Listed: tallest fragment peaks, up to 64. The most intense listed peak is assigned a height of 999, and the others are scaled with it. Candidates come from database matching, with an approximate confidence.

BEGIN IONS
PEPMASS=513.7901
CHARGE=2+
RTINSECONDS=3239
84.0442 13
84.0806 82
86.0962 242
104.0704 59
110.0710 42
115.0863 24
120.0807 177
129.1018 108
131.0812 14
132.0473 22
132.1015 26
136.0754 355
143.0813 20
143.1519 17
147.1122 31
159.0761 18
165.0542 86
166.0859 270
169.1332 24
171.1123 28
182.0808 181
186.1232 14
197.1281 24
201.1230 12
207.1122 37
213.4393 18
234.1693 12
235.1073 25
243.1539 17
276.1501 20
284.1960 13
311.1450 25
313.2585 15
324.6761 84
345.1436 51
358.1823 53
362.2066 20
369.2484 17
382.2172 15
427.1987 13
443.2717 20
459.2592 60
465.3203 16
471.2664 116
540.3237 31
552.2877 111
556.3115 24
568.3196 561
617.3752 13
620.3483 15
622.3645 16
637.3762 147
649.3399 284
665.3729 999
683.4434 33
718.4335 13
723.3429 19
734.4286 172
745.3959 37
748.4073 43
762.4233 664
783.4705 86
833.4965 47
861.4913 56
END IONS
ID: NSRIPPPVF (confidence 99%)
Precursor error: -0.2 ppm; Intensity explained: 65%; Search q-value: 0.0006; Observed mass: 1025.566 Da
Annotated peaks:
  86.0962 L/I immonium
  120.0807 F immonium
  166.0859 y1
  169.1332 internal-PV-CO
  197.1281 internal-PV
  276.1501 b5-NH3^2
  324.6761 b6-NH3^2
  358.1823 b3
  362.2066 y3
  443.2717 a4
  459.2592 y4
  471.2664 b4
  540.3237 a5
  556.3115 y5
  568.3196 b5
  637.3762 a6
  665.3729 b6
  734.4286 a7
  745.3959 b7-NH3
  762.4233 b7
  833.4965 a8
  861.4913 b8

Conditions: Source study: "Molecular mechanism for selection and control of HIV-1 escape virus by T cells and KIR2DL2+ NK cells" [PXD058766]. The study's record names Homo sapiens and Human immunodeficiency virus 1. HLA class I-peptide complexes immunoprecipitated with W6/32 from infected cells, acid-eluted, RP-HPLC pre-fractionated into odd/even pools; nanoLC C18 60 min gradient, Q Exactive HF-X DDA, HCD. The sample: strain: CD4.221-C*12:02; material: B lymphoblastoid cells; treatment: HIV-1 NL4-3 infection; genotype: virus wild type; time: 3 days post infection; extract: HLA class I peptides (W6/32 immunoprecipitation); fraction: odd fraction pool. No enzymatic digestion preceded the measurement of these peptides.